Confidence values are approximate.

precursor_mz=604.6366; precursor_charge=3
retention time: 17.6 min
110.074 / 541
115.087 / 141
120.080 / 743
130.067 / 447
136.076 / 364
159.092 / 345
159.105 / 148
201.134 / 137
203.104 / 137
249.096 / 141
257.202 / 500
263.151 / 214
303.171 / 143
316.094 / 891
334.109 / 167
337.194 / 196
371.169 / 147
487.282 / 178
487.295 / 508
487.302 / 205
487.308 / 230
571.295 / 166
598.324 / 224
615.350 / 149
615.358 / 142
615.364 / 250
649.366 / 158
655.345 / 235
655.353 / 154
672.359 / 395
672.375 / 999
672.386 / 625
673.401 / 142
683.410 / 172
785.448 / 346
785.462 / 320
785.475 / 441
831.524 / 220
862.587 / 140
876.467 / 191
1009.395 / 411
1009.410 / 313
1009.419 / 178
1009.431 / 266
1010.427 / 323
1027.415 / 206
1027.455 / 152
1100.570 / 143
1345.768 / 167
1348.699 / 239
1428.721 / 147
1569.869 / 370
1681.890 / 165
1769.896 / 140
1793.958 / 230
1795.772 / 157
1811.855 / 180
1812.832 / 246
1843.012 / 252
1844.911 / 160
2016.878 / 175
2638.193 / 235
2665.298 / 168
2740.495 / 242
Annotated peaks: 487.302 [y4], 615.358 [y5], 672.375 [y6], 785.462 [y7], 1100.570 [y9], 334.109 [b3], 1027.415 [b8], 598.324 [y5-NH3], 655.353 [y6-NH3], 1348.699 [y11-NH3], 316.094 [b3-H2O], 1009.419 [b8-H2O], 110.074 [immonium H], 159.092 [immonium W]
Peptide candidates:
1) EGM[Oxidation]LQHWELGQALRQ | 0.90
Modifications: oxidation on M3
Monoisotopic mass: 1810.8785 Da
Intensity explained: 28%
From protein: Lysosomal acid phosphatase (ACP2, P11117)
Residues: 71-85
Species: Homo sapiens
Measured neutral mass: 1810.888 Da

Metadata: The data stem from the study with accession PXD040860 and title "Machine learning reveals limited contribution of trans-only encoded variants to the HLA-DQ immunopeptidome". Material from Homo sapiens was analysed. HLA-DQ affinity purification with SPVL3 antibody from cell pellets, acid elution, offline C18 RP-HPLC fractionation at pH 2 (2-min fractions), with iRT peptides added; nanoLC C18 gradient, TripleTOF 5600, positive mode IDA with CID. Recorded for this sample: run type: fraction series; strain: IHW09061; material: HLA-homozygous B lymphoblastoid cells; medium: RPMI with 15% fetal bovine serum and sodium pyruvate; extract: HLA-DQ-bound peptides (SPVL3 antibody affinity eluate); fraction: RP-HPLC fraction 23. Data were acquired on peptides that had not been treated with a protease. The mass spectrometer was TripleTOF 5600.